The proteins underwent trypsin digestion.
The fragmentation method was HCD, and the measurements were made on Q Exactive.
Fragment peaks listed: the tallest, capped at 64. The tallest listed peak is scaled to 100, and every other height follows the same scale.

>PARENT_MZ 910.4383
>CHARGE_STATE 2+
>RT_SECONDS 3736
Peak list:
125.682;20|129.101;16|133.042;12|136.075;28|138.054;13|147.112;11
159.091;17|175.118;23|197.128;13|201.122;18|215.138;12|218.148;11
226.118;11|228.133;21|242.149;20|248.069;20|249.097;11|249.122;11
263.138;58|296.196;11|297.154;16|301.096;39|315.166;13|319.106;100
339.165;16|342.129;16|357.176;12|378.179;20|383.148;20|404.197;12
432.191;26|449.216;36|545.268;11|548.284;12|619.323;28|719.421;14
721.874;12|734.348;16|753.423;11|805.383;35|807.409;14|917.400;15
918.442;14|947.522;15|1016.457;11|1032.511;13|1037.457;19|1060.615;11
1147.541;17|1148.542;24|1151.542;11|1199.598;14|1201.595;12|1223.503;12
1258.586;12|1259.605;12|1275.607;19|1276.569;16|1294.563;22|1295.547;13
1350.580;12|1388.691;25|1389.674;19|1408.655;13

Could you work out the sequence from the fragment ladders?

Precursor m/z 910.4383 at 2+ works out to 1818.862 Da neutral mass.

In the y series, reading runs from the C-terminus and begins at water plus a proton (19.018):
y1 147.112: +128.094 = K
y2 218.148: +71.036 = A
y3 378.179: +160.031 = C(+57.02)
y4 449.216: +71.037 = A
y5 548.284: +99.068 = V
y6 619.323: +71.039 = A
y7 734.348: +115.025 = D
y8 805.383: +71.035 = A
y10 1032.511: +227.128 = possibly A + R, or L/I + N, or Q + V
y11 1147.541: +115.030 = D
y12 1275.607: +128.066 = Q
y13 1388.691: +113.084 = L/I
Intact peptide (MH+) less the final y ion: 431.18 = an unassigned stretch

Take a proton (1.007) as the start and read the b series from the N-terminus:
b2 248.069: +247.062 = possibly C(+57.02) + S
b3 319.106: +71.037 = A
b4 432.191: +113.085 = L/I
b5 545.268: +113.077 = L/I

That gives <gap 247.062>ALLQD<gap 227.128>ADAVAC(cam)AK; these steps do not settle the rest. L stands for leucine or isoleucine, which have the same mass.

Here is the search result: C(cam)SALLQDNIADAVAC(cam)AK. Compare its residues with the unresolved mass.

247.062 = C(cam)S (calculated 247.063)
227.128 = NI (calculated 227.127)
Total: 1818.860 Da calculated, 1818.862 Da from the precursor.

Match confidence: 99%
Fragment annotation: 147.112 is y1; 218.148 is y2; 378.179 is y3; 449.216 is y4; 548.284 is y5; 619.323 is y6; 734.348 is y7; 805.383 is y8; 1032.511 is y10; 1147.541 is y11; 1275.607 is y12; 1388.691 is y13; 248.069 is b2; 319.106 is b3; 432.191 is b4; 545.268 is b5; 129.101 is y1-H2O; 201.122 is y2-NH3; 1258.586 is y12-NH3; 301.096 is b3-H2O; 133.042 is a1; 404.197 is a4; 228.133 is int NI; 242.149 is int LQ; 357.176 is int LQD; 1148.542 is y11 iso1